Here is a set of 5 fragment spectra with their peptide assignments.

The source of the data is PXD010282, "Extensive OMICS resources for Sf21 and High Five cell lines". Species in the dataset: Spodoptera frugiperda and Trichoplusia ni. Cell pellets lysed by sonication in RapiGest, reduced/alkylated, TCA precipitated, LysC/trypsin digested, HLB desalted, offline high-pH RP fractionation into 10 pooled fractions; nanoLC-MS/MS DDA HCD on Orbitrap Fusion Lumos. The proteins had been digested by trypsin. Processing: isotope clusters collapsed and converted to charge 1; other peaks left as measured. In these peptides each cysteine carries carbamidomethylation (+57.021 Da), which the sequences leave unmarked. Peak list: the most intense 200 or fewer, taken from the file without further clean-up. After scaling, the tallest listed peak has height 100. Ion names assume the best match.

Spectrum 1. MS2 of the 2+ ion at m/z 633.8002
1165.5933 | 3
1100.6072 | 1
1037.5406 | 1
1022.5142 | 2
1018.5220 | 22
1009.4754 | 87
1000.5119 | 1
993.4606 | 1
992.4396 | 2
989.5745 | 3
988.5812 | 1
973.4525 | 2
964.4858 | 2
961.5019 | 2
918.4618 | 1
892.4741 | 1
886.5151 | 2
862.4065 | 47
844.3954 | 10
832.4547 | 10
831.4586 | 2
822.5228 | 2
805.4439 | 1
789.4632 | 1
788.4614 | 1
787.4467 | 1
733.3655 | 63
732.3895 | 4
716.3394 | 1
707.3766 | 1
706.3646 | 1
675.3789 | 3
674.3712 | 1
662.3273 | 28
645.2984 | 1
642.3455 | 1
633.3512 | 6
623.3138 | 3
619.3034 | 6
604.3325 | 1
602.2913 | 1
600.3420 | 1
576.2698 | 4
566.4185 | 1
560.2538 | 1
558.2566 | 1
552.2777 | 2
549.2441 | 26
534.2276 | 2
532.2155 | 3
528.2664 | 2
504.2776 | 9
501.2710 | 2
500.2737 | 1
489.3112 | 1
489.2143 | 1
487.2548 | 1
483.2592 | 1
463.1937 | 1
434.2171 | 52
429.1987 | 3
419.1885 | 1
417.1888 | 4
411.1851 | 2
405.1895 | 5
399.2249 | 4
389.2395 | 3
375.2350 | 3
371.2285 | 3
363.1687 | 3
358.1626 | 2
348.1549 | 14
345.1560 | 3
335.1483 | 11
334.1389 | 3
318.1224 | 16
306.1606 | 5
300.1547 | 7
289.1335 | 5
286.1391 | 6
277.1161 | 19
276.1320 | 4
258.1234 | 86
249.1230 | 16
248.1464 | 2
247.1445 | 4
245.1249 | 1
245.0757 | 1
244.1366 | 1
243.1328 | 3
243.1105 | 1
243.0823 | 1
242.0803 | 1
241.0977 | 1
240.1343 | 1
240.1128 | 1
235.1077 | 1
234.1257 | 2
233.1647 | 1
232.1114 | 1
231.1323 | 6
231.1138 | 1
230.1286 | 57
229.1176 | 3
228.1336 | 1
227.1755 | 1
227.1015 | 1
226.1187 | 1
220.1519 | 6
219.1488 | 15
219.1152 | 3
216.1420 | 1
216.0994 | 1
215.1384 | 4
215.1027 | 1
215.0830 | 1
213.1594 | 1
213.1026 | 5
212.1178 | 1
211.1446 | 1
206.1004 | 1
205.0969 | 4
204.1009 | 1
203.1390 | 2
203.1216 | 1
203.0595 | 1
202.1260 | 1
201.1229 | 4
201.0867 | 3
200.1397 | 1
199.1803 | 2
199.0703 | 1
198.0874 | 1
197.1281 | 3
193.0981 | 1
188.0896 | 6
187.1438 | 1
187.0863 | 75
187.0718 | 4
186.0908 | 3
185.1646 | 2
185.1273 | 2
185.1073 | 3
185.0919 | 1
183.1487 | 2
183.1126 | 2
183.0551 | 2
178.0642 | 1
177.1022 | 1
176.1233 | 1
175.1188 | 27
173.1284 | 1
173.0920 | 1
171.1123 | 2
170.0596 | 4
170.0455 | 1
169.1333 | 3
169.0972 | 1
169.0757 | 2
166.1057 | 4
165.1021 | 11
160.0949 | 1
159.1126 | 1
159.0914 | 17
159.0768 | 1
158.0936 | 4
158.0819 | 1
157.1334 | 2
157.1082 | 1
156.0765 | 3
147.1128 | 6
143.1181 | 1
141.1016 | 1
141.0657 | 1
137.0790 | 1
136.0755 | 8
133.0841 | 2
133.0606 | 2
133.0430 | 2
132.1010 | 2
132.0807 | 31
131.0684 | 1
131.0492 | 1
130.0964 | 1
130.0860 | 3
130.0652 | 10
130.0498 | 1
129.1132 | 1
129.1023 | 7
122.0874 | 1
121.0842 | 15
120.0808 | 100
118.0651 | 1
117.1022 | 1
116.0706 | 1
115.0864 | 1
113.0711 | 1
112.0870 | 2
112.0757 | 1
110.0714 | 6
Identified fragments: [(175.1188, "y1 +R"), (335.1483, "y2 +C"), (434.2171, "y3 +V"), (549.2441, "y4 +D"), (662.3273, "y5 +L"), (733.3655, "y6 +A"), (862.4065, "y7 +E"), (1009.4754, "y8 +F"), (258.1234, "b2 +AW"), (405.1895, "b3 +F"), (157.1082, "y1-H2O"), (158.0936, "y1-NH3"), (318.1224, "y2-NH3"), (417.1888, "y3-NH3"), (532.2155, "y4-NH3"), (645.2984, "y5-NH3"), (716.3394, "y6-NH3"), (844.3954, "y7-H2O"), (992.4396, "y8-NH3"), (240.1128, "b2-H2O"), (230.1286, "a2"), (157.1334, "internal AL-CO"), (173.0920, "internal EA-CO"), (185.1273, "internal AL"), (201.0867, "internal EA"), (201.1229, "internal LD-CO"), (215.1027, "internal DV"), (229.1176, "internal LD"), (249.1230, "internal FE-CO"), (277.1161, "internal FE"), (300.1547, "internal ALD"), (348.1549, "internal FEA"), (399.2249, "internal ALDV"), (429.1987, "internal EALD"), (463.1937, "internal WFE"), (112.0870, "Imm-R-NH3"), (120.0808, "Imm-F"), (129.1132, "Imm-R"), (133.0430, "Imm-C(cam)"), (159.0914, "Imm-W"), (121.0842, "Imm-F M+1"), (122.0874, "Imm-F M+2"), (160.0949, "Imm-W M+1"), (176.1233, "y1 M+1"), (202.1260, "internal LD-CO M+1"), (231.1323, "a2 M+1")]
Putative peptide: AWFEALDVCR
Match probability: 98%

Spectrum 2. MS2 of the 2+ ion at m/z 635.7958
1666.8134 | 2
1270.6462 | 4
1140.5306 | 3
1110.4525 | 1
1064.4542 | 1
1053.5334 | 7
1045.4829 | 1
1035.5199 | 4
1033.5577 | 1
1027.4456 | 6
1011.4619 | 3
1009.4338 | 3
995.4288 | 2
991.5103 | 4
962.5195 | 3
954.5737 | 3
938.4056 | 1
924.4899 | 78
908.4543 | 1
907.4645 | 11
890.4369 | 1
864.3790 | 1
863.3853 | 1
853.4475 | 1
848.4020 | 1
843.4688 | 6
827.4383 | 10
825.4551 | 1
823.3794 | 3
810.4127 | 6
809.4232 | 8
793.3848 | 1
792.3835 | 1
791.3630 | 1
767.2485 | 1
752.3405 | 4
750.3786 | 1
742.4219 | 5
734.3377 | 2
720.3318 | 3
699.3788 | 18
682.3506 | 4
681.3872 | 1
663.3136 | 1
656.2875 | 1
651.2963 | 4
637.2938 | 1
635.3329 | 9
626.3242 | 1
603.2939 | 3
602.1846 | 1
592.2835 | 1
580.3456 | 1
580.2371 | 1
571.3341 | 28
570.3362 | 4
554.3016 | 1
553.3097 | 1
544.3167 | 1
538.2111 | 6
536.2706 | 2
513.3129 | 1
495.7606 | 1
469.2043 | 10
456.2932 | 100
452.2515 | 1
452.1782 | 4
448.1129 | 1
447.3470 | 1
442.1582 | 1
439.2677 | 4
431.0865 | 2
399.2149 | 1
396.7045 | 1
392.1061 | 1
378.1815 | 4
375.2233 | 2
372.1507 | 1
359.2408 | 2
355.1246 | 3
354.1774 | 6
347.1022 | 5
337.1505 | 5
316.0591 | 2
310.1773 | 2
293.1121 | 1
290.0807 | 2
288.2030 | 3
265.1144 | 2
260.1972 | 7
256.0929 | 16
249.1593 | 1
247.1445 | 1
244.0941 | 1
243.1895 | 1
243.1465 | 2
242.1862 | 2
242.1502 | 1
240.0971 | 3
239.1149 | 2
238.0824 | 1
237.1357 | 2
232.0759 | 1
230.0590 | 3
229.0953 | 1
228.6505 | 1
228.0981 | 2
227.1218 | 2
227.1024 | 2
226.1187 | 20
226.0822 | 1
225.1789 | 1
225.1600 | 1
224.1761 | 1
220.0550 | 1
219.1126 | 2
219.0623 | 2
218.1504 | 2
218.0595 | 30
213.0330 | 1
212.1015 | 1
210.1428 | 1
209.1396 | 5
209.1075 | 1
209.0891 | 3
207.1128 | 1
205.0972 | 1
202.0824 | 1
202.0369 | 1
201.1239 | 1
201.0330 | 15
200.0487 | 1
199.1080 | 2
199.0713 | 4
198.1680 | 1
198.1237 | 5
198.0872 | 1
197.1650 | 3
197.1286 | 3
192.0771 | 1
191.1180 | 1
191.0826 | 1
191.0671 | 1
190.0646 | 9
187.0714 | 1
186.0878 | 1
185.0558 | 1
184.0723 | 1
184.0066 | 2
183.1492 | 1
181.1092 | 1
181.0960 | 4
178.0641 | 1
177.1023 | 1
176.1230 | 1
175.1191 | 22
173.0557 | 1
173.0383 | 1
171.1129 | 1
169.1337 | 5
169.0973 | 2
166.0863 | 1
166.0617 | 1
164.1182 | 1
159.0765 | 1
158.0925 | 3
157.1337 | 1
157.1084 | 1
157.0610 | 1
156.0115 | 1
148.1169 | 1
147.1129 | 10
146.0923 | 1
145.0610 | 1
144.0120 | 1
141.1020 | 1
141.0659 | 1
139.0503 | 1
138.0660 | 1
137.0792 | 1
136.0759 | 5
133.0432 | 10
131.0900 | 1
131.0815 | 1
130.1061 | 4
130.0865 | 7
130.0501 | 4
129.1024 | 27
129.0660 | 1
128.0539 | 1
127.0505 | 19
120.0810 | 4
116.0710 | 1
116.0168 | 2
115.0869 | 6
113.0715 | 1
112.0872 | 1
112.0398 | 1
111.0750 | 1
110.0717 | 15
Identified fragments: [(175.1191, "y1 +R"), (288.2030, "y2 +L"), (359.2408, "y3 +A"), (456.2932, "y4 +P"), (699.3788, "y6 +QD"), (827.4383, "y7 +Q"), (924.4899, "y8 +P"), (1053.5334, "y9 +E"), (218.0595, "b2 +GC"), (347.1022, "b3 +E"), (157.1084, "y1-H2O"), (158.0925, "y1-NH3"), (439.2677, "y4-NH3"), (553.3097, "y5-H2O"), (682.3506, "y6-NH3"), (809.4232, "y7-H2O"), (810.4127, "y7-NH3"), (907.4645, "y8-NH3"), (1035.5199, "y9-H2O"), (200.0487, "b2-H2O"), (190.0646, "a2"), (141.1020, "internal PA-CO"), (169.0973, "internal PA"), (198.1237, "internal PQ-CO"), (199.1080, "internal EP-CO"), (226.1187, "internal PQ"), (227.1024, "internal EP"), (244.0941, "internal QD"), (290.0807, "internal CE"), (354.1774, "internal PQQ"), (372.1507, "internal QQD"), (469.2043, "internal PQQD"), (637.2938, "internal PQQDPA"), (112.0872, "Imm-R-NH3"), (133.0432, "Imm-C(cam)"), (176.1230, "y1 M+1"), (191.0671, "a2 M+1"), (219.0623, "b2 M+1"), (227.1218, "internal PQ M+1")]
Putative peptide: GCEPQQDPALR
Match probability: 99%

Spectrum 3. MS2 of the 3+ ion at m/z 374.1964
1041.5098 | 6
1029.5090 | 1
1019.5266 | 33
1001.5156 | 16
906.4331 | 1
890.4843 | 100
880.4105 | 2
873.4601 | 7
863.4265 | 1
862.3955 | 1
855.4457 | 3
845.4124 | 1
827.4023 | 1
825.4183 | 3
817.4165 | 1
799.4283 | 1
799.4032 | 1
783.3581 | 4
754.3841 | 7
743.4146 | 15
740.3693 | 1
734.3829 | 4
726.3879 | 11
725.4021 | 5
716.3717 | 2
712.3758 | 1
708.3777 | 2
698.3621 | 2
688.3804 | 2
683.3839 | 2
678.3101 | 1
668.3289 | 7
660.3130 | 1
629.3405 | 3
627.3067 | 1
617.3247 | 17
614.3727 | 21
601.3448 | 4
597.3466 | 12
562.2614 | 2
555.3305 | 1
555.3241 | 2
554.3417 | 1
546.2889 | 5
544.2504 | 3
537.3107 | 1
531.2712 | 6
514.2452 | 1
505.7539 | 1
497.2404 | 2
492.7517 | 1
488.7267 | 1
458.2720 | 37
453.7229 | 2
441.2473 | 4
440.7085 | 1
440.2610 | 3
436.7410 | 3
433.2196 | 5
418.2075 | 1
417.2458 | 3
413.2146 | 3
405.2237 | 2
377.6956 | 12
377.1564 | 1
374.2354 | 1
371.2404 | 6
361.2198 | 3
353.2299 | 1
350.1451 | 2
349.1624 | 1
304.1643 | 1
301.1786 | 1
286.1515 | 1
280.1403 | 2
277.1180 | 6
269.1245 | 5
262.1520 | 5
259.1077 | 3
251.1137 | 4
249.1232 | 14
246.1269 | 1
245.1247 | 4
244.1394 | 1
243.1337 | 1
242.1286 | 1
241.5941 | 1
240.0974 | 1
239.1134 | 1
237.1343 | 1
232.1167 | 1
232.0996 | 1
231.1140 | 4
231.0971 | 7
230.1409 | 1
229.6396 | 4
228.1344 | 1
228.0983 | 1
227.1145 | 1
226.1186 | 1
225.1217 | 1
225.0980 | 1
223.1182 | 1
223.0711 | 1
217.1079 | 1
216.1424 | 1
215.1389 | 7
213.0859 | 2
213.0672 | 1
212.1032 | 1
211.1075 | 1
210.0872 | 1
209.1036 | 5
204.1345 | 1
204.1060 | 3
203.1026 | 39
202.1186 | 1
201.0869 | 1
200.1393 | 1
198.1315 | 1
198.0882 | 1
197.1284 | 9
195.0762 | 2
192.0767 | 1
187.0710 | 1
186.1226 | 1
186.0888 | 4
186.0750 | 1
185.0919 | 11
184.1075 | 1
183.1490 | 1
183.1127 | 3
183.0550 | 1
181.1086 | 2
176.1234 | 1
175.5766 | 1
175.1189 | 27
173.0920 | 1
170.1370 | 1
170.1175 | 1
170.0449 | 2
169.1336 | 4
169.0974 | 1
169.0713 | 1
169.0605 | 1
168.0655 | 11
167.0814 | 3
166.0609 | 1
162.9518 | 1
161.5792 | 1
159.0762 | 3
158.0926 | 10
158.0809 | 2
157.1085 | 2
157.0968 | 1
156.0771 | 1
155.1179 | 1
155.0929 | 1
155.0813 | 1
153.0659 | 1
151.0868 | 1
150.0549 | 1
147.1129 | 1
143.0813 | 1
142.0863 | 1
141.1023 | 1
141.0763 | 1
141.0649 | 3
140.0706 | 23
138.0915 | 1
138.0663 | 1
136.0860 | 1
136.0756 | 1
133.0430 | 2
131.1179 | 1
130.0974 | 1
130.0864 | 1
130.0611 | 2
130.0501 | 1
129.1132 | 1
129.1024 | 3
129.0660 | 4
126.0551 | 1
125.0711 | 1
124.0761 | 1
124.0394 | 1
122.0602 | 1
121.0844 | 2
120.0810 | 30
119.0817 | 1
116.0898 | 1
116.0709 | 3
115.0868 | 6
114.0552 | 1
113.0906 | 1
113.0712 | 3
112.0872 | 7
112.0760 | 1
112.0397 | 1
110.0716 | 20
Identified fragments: [(175.1189, "y1 +R"), (262.1520, "y2 +S"), (361.2198, "y3 +V"), (458.2720, "y4 +P"), (229.6396, "y4 2+"), (614.3727, "y5 +R"), (743.4146, "y6 +E"), (890.4843, "y7 +F"), (1019.5266, "y8 +E"), (231.0971, "b2 +TE"), (157.1085, "y1-H2O"), (158.0926, "y1-NH3"), (244.1394, "y2-H2O"), (245.1247, "y2-NH3"), (440.2610, "y4-H2O"), (441.2473, "y4-NH3"), (597.3466, "y5-NH3"), (725.4021, "y6-H2O"), (726.3879, "y6-NH3"), (873.4601, "y7-NH3"), (436.7410, "y7-H2O 2+"), (1001.5156, "y8-H2O"), (213.0859, "b2-H2O"), (203.1026, "a2"), (169.1336, "internal PV-CO"), (197.1284, "internal PV"), (249.1232, "internal EF-CO"), (259.1077, "internal EF-H2O"), (277.1180, "internal EF"), (286.1515, "internal ER"), (353.2299, "internal RPV"), (433.2196, "internal FER"), (562.2614, "internal EFER"), (112.0872, "Imm-R-NH3"), (120.0810, "Imm-F"), (129.1132, "Imm-R"), (113.0906, "Imm-R-NH3 M+1"), (121.0844, "Imm-F M+1"), (170.1370, "internal PV-CO M+1"), (176.1234, "y1 M+1"), (198.1315, "internal PV M+1"), (204.1060, "a2 M+1"), (230.1409, "y4 2+ M+1"), (232.0996, "b2 M+1"), (246.1269, "y2-NH3 M+1")]
Putative peptide: TEFERPVSR
Match probability: 99%

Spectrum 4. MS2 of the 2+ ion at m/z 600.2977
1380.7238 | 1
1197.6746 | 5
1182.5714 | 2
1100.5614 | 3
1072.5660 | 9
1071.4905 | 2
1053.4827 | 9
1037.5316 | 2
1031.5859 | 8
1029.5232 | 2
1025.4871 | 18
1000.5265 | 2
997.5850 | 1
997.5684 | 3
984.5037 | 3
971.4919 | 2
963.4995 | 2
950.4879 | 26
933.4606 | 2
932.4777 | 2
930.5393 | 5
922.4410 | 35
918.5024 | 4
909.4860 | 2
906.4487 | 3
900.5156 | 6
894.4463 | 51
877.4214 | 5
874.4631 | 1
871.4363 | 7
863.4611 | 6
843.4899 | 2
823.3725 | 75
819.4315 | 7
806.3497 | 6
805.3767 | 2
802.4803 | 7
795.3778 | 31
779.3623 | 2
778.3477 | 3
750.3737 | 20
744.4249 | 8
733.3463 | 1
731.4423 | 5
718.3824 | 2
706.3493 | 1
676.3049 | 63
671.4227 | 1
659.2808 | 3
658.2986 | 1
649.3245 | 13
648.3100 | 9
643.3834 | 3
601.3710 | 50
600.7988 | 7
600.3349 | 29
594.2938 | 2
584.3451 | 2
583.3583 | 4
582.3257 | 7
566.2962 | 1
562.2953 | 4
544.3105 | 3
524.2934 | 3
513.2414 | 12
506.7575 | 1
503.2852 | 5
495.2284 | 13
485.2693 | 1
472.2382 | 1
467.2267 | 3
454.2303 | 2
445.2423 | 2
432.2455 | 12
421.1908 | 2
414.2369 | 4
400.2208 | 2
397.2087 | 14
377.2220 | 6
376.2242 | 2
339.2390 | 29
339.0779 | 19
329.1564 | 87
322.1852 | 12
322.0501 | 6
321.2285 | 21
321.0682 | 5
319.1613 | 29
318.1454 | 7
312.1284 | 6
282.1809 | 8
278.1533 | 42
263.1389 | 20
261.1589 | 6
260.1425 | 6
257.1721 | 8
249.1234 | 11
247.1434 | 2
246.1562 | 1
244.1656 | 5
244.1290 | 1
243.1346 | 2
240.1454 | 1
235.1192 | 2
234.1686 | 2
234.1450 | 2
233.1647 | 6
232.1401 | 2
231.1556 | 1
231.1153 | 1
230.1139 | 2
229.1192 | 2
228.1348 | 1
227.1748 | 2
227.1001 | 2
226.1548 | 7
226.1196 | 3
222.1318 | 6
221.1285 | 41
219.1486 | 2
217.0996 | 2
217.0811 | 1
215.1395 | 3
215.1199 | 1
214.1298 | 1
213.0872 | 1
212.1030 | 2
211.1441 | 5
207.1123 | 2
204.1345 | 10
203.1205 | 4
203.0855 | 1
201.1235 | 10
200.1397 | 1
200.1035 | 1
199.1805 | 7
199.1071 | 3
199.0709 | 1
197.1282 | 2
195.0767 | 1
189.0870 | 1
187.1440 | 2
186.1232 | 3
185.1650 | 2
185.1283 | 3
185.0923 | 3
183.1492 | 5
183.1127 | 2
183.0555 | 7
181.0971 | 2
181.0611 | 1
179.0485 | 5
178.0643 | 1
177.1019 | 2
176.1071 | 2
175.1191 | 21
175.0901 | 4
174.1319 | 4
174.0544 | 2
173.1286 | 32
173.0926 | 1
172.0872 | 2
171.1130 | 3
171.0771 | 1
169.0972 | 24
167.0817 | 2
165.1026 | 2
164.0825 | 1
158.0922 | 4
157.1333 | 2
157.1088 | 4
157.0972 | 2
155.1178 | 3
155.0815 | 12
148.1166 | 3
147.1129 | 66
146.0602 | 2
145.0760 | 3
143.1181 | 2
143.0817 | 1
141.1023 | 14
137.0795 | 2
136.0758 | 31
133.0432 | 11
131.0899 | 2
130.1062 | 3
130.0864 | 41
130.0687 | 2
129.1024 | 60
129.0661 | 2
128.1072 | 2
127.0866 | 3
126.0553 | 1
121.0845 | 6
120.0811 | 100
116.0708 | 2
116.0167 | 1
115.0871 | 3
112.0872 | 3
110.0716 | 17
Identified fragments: [(147.1129, "y1 +K"), (278.1533, "y2 +M"), (377.2220, "y3 +V"), (524.2934, "y4 +F"), (871.4363, "y7 +PSY"), (214.1298, "b2 +RG"), (329.1564, "b3 +D"), (513.2414, "b5 +PS"), (676.3049, "b6 +Y"), (823.3725, "b7 +F"), (922.4410, "b8 +V"), (1053.4827, "b9 +M"), (129.1024, "y1-H2O"), (130.0864, "y1-NH3"), (260.1425, "y2-H2O"), (312.1284, "b3-NH3"), (495.2284, "b5-H2O"), (658.2986, "b6-H2O"), (659.2808, "b6-NH3"), (806.3497, "b7-NH3"), (648.3100, "a6"), (795.3778, "a7"), (894.4463, "a8"), (1025.4871, "a9"), (157.0972, "internal PS-CO"), (167.0817, "internal PS-H2O"), (185.0923, "internal PS"), (203.1205, "internal VM-CO"), (213.0872, "internal DP"), (219.1486, "internal FV-CO"), (231.1153, "internal VM"), (247.1434, "internal FV"), (594.2938, "internal PSYFV"), (112.0872, "Imm-R-NH3"), (120.0811, "Imm-F"), (136.0758, "Imm-Y"), (121.0845, "Imm-F M+1"), (130.1062, "y1-H2O M+1"), (131.0899, "y1-NH3 M+1"), (137.0795, "Imm-Y M+1"), (148.1166, "y1 M+1")]
Putative peptide: RGDPSYFVMK
Match probability: 99%

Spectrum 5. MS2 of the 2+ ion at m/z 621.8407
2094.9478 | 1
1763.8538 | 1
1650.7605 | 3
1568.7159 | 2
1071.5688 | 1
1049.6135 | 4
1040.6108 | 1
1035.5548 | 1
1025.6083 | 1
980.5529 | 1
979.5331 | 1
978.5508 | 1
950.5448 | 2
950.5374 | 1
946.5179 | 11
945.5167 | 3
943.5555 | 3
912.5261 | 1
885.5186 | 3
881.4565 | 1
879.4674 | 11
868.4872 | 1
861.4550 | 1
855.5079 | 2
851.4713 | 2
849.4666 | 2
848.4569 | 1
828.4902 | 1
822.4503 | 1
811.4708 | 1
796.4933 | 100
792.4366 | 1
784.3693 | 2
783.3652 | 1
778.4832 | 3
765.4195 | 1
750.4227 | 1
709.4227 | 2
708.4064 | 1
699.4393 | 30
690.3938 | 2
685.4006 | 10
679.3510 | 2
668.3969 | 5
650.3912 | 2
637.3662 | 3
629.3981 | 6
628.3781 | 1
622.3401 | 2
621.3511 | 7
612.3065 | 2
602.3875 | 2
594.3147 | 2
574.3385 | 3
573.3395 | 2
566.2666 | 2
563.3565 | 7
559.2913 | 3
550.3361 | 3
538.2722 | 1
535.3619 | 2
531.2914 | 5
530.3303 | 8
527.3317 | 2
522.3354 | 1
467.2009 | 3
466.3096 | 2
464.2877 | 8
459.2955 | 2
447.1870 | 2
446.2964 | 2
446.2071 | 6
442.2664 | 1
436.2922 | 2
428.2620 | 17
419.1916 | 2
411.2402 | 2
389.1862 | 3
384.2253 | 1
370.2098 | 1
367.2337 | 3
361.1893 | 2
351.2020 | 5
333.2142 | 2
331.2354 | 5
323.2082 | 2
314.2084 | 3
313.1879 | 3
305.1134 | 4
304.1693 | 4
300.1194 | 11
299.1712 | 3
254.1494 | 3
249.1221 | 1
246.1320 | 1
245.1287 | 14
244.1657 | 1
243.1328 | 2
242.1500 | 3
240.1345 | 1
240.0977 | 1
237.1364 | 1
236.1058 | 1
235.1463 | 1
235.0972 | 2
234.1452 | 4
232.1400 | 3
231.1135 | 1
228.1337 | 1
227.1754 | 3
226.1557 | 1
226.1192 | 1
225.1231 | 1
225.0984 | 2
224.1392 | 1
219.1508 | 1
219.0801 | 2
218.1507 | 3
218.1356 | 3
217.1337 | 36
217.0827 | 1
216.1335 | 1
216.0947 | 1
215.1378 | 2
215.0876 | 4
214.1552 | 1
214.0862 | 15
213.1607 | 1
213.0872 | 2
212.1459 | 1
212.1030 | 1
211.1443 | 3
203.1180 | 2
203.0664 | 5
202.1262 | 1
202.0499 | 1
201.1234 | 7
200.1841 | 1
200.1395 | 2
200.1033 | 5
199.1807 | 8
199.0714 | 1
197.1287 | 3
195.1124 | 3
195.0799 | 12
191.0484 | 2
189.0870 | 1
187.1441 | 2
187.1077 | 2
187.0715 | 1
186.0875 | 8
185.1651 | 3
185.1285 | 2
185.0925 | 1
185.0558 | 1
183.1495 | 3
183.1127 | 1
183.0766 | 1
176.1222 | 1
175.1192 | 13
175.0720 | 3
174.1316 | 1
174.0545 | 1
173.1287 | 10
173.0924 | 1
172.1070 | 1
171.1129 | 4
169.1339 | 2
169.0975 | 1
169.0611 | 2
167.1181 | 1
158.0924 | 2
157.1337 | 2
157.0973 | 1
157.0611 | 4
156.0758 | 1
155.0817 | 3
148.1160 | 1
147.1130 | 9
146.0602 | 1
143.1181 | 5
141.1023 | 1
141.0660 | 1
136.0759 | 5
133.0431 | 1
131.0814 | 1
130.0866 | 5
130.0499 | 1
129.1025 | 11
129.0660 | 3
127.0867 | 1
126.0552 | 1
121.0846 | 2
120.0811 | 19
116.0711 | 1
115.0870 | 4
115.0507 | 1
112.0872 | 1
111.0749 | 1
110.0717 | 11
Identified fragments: [(147.1130, "y1 +K"), (234.1452, "y2 +S"), (333.2142, "y3 +V"), (446.2964, "y4 +I"), (602.3875, "y6 +GV"), (699.4393, "y7 +P"), (796.4933, "y8 +P"), (943.5555, "y9 +F"), (1040.6108, "y10 +P"), (203.0664, "b2 +SD"), (300.1194, "b3 +P"), (447.1870, "b4 +F"), (129.1025, "y1-H2O"), (130.0866, "y1-NH3"), (216.1335, "y2-H2O"), (778.4832, "y8-H2O"), (185.0558, "b2-H2O"), (175.0720, "a2"), (419.1916, "a4"), (254.1494, "internal PGV"), (351.2020, "internal PPGV"), (367.2337, "internal PGVI"), (464.2877, "internal PPGVI"), (563.3565, "internal PPGVIV"), (120.0811, "Imm-F"), (121.0846, "Imm-F M+1"), (148.1160, "y1 M+1"), (235.1463, "y2 M+1")]
Putative peptide: SDPFPPGVIVSK
Match probability: 99%